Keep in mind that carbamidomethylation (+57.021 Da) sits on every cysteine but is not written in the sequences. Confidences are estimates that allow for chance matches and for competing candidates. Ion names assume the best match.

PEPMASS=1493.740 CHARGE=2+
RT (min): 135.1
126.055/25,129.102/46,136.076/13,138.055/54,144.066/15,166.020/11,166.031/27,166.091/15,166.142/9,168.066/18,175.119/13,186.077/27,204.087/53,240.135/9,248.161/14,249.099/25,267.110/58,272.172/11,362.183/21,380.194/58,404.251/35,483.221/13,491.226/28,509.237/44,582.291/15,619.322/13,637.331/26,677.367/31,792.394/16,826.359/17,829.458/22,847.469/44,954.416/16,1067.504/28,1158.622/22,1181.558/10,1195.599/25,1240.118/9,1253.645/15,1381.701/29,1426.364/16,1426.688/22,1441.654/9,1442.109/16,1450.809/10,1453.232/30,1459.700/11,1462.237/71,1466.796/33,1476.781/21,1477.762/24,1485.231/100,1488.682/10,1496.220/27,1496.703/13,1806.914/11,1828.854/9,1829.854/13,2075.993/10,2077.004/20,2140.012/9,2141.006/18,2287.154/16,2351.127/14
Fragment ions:
  248.161 y2
  404.251 y4
  677.367 y6
  792.394 y7
  1181.558 y10
  1828.854 y16
  2140.012 y19
  267.110 b2
  380.194 b3
  509.237 b4
  637.331 b5
  847.469 b7
  1158.622 b10
  129.102 y1-H2O
  2075.993 y19-CH4SO
  249.099 b2-H2O
  362.183 b3-H2O
  491.226 b4-H2O
  619.322 b5-H2O
  829.458 b7-H2O
  1485.231 prec-NH3²⁺
  1829.854 y16 isotope
  2077.004 y19-CH4SO isotope
  2141.006 y19 isotope
Leading candidate: EHLEKPIPVDSVFAQDEM[Oxidation]IDCIGVTK
Match confidence: 0.90
Mods: oxidation on M18
Molecular formula: C130H208N32O44S2
Theoretical neutral mass: 2985.4464 Da
Intensity explained: 46%
From protein: Ribosomal protein L3 (RpL3, Q5UAT8)
Taxon: Bombyx mori
Stretches of unproven order: E1-H2, P6-I7, P8-D10, S11-D16, E17-I19, C21-I22, G23-V24, T25-K26

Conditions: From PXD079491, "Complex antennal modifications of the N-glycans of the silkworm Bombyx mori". The sample originates from Bombyx mori. The study characterises the N-glycome and N-glycoproteome of the silkworm Bombyx mori larvae and pupae, including virus-susceptible and virus-resistant strains, and finds glucuronylated and phosphorylcholine-modified glycans. The deposited run is a HILIC-enriched tryptic glycopeptide sample used to identify which proteins carry these glycans. Sample details: extract: HILIC glycopeptide enrichment, trypsin in-solution digest. The protease used was trypsin. Acquisition: HCD on Q Exactive HF.